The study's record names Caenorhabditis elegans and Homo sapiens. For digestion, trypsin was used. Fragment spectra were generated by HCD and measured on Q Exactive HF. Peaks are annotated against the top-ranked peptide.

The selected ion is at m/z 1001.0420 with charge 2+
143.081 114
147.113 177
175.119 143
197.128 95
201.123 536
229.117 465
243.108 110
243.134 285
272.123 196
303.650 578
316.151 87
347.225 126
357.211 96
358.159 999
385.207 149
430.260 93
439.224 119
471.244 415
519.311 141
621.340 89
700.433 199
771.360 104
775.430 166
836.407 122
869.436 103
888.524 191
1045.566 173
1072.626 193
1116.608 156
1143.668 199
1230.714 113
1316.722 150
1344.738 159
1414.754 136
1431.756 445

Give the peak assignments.
147.113 y1 +K
347.225 y3 +TV
519.311 y5 +AT
775.430 y7 +QQ
888.524 y8 +I
1072.626 y10 +AL
1143.668 y11 +A
1230.714 y12 +S
1344.738 y13 +N
1431.756 y14 +S
229.117 b2 +DI
358.159 b3 +E
471.244 b4 +L
430.260 y4-H2O
1414.754 y14-NH3
201.123 a2
143.081 AA internal
243.134 IE internal

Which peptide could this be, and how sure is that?
DIELVSNSAALIQQATTVK (99%)